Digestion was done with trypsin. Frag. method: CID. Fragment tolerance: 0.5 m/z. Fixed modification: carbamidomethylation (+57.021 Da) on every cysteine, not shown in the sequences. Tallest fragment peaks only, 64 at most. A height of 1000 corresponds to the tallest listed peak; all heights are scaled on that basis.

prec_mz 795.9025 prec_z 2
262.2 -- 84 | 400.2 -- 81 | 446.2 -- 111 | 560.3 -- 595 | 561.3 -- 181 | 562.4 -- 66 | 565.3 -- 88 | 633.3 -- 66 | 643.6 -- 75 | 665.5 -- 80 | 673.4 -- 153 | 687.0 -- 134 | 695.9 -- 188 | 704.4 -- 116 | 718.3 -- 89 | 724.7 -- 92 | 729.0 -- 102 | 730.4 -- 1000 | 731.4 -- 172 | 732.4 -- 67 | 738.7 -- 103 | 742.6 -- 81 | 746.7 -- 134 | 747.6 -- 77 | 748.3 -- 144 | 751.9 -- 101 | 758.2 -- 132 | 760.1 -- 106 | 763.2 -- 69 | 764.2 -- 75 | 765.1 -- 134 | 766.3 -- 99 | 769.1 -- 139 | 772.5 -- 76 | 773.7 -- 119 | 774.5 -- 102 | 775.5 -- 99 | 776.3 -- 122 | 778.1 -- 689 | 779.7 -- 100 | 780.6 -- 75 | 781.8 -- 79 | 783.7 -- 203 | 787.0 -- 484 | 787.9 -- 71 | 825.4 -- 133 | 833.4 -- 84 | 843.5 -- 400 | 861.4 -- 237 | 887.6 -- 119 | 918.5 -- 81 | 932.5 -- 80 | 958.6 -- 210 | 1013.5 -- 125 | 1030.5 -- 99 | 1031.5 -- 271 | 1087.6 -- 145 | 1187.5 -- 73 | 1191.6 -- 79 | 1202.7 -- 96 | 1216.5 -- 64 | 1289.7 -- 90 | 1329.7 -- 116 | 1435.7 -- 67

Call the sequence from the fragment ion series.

The precursor m/z of 795.9025 at charge 2+ translates to a neutral mass of 1589.790 Da.

y-ion ladder, read starting at the C-terminus, from H2O plus a proton (19.018):
y2 262.2: +243.2 = a gap consistent with D + K/Q, or E + N, or G + W, or R + S
y4 446.2: +184.0 = a gap consistent with A + L/I, or P + S
y5 560.3: +114.1 = N
y6 673.4: +113.1 = L/I
y7 730.4: +57.0 = G
y8 843.5: +113.1 = L/I
y9 958.6: +115.1 = D
y10 1087.6: +129.0 = E
y11 1202.7: +115.1 = D
y12 1289.7: +87.0 = S
Beyond the last y ion, up to the whole peptide (MH+): 301.1 = a gap consistent with D + W

b ladder from the N-terminus, baseline proton = 1.007:
b ion 633.3: +632.3 = an unread stretch
b ion 748.3: +115.0 = D
b ion 861.4: +113.1 = L/I
b ion 918.5: +57.1 = G
b ion 1031.5: +113.0 = L/I
b ion 1216.5: +185.0 = a gap consistent with A + N, or G + K/Q
b ion 1329.7: +113.2 = L/I
From the end of the b ladder to the whole peptide (MH+, less water): 243.1 = a gap consistent with D + K/Q, or E + N, or G + W, or R + S

The complement of y 446.2 lies 70.9 from b 1216.5: A

Sequence with mass gaps: [301.1]SDEDLGLNAL[243.2]. L is written for L/I.

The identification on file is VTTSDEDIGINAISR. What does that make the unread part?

301.1: VTT, 301.164 by calculation
243.2: SR, 243.133 by calculation
Calculated mass 1589.790 Da; observed 1589.790 Da.

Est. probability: 99%
Fragment matches: y2 +SR (262.2), y4 +AI (446.2), y5 +N (560.3), y6 +I (673.4), y7 +G (730.4), y8 +I (843.5), y9 +D (958.6), y10 +E (1087.6), y11 +D (1202.7), y12 +S (1289.7), y13 2+ +T (695.9), y14 2+ +T (746.7), b6 (633.3), b7 +D (748.3), b8 +I (861.4), b9 +G (918.5), b10 +I (1031.5), b12 +NA (1216.5), b13 +I (1329.7), y13-H2O 2+ (687.0), b10-H2O (1013.5), a8 (833.4), parent-H2O 2+ (787.0), y5 iso1 (561.3), y7 iso1 (731.4)